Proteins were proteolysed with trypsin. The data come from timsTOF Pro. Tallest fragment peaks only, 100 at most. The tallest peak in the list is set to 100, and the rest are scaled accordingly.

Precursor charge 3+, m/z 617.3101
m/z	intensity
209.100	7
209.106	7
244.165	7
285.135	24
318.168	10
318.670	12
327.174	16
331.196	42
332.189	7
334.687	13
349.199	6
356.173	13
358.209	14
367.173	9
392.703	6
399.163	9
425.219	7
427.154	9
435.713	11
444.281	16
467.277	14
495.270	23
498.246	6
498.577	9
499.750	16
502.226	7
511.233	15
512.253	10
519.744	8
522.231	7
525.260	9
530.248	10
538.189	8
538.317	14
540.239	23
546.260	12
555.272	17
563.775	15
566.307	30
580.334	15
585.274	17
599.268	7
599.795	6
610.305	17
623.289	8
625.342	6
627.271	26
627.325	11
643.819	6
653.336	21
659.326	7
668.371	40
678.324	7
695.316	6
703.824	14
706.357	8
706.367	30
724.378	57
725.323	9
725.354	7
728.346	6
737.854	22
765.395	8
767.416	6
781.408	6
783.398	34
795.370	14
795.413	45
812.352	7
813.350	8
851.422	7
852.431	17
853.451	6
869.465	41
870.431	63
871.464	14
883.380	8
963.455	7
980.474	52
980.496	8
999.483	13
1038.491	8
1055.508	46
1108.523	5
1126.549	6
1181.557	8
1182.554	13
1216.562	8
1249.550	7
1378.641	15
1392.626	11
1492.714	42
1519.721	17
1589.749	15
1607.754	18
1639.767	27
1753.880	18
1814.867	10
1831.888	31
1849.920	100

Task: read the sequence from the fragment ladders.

In neutral form, the 3+ precursor at m/z 617.3101 has a mass of 1848.908 Da.

With water plus a proton (19.018) as the starting point, the y ladder from the C-terminus reads:
y2 244.165: +225.147 = possibly K + P (order not shown)
y3 331.196: +87.031 = S
y4 444.281: +113.085 = L/I
y6 668.371: +224.090 = possibly H + S (order not shown)
y7 783.398: +115.027 = D
y8 870.431: +87.033 = S
y10 1055.508: +185.077 = possibly A + N, or G + Q (order not shown)
y11 1126.549: +71.041 = A
y 1492.714: +366.165 = a gap, not read here
y 1639.767: +147.053 = F
Delta (MH+ - last y): 210.15 = possibly L/I + P (order not shown)

Take a proton (1.007) as the start and read the b series from the N-terminus:
b 358.209: +357.202 = a gap, not read here
b 495.270: +137.061 = H
b 566.307: +71.037 = A
b 653.336: +87.029 = S
b 724.378: +71.042 = A
b 795.413: +71.035 = A
b 852.431: +57.018 = G
b 980.496: +128.065 = Q
b 1182.554: +202.058 = possibly A + M, or D + S (order not shown)
b 1519.721: +337.167 = a gap, not read here
Beyond the last b ion, up to the whole peptide (MH+, less water): 312.18 = a gap consistent with R + R

These steps get as far as <210.15>FHASAAGQSD<224.090>LS<225.147>, leaving the gaps open. Leu and Ile weigh the same, so both are written L.

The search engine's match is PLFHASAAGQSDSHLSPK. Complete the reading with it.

210.15 Da is PL, whose residues add up to 210.137.
224.090 Da is SH, whose residues add up to 224.091.
225.147 Da is PK, whose residues add up to 225.148.
Calculated mass 1848.912 Da; observed 1848.908 Da.

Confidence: very high
Fragment annotation: 244.165: y2, 331.196: y3, 444.281: y4, 668.371: y6, 334.687: y6 2+, 783.398: y7, 870.431: y8, 435.713: y8 2+, 499.750: y9 2+, 1055.508: y10, 1126.549: y11, 563.775: y11 2+, 678.324: y14 2+, 1492.714: y15, 1639.767: y16, 358.209: b3, 495.270: b4, 566.307: b5, 653.336: b6, 327.174: b6 2+, 724.378: b7, 795.413: b8, 852.431: b9, 980.496: b10, 1182.554: b12, 703.824: b14 2+, 1519.721: b15, 765.395: y7-H2O, 980.474: y9-H2O, 1038.491: y10-NH3, 519.744: y10-NH3 2+, 1108.523: y11-H2O, 555.272: y11-NH3 2+, 737.854: y15-H2O 2+, 318.168: b6-H2O 2+, 706.367: b7-H2O, 963.455: b10-NH3, 525.260: b11-H2O 2+, 695.316: b14-NH3 2+, 1589.749: b16-NH3, 795.370: b16-NH3 2+, 467.277: a4, 625.342: a6, 767.416: a8, 1849.920: p, 285.135: internal-FH, 356.173: internal-FHA, 367.173: internal-HASA, 427.154: internal-SDSH